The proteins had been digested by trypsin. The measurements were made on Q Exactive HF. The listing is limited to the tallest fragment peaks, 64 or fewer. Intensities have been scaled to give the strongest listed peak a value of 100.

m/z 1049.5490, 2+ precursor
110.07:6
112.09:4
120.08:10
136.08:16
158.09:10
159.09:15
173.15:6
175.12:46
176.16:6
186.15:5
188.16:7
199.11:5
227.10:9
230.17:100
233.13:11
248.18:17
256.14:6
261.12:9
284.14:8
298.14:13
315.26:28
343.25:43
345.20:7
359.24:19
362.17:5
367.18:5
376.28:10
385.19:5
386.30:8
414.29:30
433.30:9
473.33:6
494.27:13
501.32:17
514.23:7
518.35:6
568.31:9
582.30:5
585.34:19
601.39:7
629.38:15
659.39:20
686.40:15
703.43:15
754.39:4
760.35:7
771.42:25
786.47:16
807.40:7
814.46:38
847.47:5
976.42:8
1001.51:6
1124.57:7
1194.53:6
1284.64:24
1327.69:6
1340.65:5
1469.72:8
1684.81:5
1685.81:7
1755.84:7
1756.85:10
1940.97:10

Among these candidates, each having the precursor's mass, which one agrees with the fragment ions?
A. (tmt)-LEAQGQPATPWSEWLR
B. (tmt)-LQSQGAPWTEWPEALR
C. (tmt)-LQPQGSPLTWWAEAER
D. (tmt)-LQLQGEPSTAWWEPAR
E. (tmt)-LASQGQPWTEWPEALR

Candidate E.

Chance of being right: 0.99
Peak assignments: 175.12 -> y1; 359.24 -> y3; 585.34 -> y5; 771.42 -> y6; 1001.51 -> y8; 1284.64 -> y10; 1469.72 -> y12; 1684.81 -> y14; 1755.84 -> y15; 343.25 -> b1; 414.29 -> b2; 501.32 -> b3; 629.38 -> b4; 686.40 -> b5; 814.46 -> b6; 1327.69 -> b10; 158.09 -> y1-17; 568.31 -> y5-17; 754.39 -> y6-17; 315.26 -> a1; 386.30 -> a2; 473.33 -> a3; 601.39 -> a4; 786.47 -> a6; 199.11 -> internal PE-28; 227.10 -> internal PE; 256.14 -> internal PW-28; 284.14 -> internal PW; 298.14 -> internal PEA; 367.18 -> internal PWT-18; 385.19 -> internal PWT; 514.23 -> internal PWTE; 112.09 -> immonium R-17; 159.09 -> immonium W; 230.17 -> cleaved tag; 1685.81 -> y14+i; 1756.85 -> y15+i